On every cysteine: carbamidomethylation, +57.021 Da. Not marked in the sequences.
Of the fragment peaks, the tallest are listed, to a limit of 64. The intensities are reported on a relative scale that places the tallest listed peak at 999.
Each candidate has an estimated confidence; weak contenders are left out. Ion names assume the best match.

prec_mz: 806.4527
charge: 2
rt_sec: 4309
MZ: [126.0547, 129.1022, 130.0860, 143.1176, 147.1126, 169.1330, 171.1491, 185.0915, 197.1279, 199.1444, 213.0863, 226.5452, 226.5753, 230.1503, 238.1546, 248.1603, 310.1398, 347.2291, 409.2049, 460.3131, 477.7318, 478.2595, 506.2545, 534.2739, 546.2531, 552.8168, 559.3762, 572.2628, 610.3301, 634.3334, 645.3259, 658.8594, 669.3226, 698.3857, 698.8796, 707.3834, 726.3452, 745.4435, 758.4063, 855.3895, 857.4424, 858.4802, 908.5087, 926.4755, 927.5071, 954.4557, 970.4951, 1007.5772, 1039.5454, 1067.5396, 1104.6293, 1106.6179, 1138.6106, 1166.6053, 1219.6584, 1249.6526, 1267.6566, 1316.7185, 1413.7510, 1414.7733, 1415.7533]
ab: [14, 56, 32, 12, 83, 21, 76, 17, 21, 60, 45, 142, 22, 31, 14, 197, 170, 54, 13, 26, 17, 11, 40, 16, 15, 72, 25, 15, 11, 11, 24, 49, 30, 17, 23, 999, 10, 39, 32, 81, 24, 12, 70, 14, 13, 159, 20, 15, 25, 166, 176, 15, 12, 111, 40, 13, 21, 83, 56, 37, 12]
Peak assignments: y1+ +K = 147.1126; y2+ +T = 248.1603; y3+ +V = 347.2291; y4+ +L = 460.3131; y5+ +V = 559.3762; y7+ +GE = 745.4435; y8+ +Y = 908.5087; y9+ +V = 1007.5772; y10+ +P = 1104.6293; y10++ = 552.8168; y11+ +D = 1219.6584; y11++ = 610.3301; y12+ +P = 1316.7185; y12++ = 658.8594; y13+ +P = 1413.7510; y13++ = 707.3834; b2+ +VV = 199.1444; y1-H2O+ = 129.1022; y1-NH3+ = 130.0860; y2-H2O+ = 230.1503; y13-H2O++ = 698.3857; y13-NH3++ = 698.8796; a2+ = 171.1491; int VP-CO = 169.1330; int PD-CO = 185.0915; int VP = 197.1279; int PD = 213.0863; int PPD = 310.1398; int VPPD = 409.2049; int PVYGE = 546.2531; int PVYGEV = 645.3259; int PPDPVY = 669.3226
Likeliest peptide: VVPPDPVYGEVLVTK (secure)
Modified residues: none
Calculated monoisotopic mass: 1610.8920 Da
Matched intensity: 71%
Bonds covered: 12 of 14
Protein match: Small ribosomal subunit protein uS7 (rpsG, H9UDA1)
Residues: 10-24
Species: Fervidobacterium pennivorans
Stretches of unproven order: G9-E10

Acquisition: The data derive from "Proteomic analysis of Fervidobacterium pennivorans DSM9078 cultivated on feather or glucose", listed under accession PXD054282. Origin (species): Fervidobacterium pennivorans DSM 9078. The digest was prepared with trypsin. Mass spectrometer used: Orbitrap Exploris 480.